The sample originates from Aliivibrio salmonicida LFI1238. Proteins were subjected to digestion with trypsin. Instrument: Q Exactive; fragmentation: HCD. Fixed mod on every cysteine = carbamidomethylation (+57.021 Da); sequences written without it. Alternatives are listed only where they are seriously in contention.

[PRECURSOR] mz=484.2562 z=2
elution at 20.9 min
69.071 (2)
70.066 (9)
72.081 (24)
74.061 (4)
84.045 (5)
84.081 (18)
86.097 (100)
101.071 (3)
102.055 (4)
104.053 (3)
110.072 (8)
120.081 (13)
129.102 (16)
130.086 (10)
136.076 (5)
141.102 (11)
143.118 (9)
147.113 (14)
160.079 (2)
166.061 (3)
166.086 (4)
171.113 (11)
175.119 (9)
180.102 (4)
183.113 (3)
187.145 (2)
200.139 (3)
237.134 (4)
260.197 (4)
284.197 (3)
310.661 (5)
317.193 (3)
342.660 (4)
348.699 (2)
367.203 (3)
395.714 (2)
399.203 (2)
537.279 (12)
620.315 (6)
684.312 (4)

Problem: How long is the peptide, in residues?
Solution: Number of residues: 9.

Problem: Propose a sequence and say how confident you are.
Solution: IGLM[Oxidation]GYAAR
Confidence in the match: 99%

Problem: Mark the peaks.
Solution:
mz,ion
175.119,y(1)+
317.193,y(3)+
537.279,y(5)+
684.312,y(6)+
342.660,y(6)++
399.203,y(7)++
171.113,b(2)+
284.197,b(3)+
620.315,y(6)-CH4SO+
310.661,y(6)-CH4SO++
367.203,y(7)-CH4SO++
143.118,a(2)+
86.097,L/I immonium
104.053,M immonium
136.076,Y immonium

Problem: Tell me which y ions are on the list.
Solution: y1, y3, y5, y6 and y7.

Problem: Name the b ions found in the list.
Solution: b2 and b3.

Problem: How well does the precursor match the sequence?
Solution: Calculation gives m/z 484.2551, hence an error of +2.2 ppm.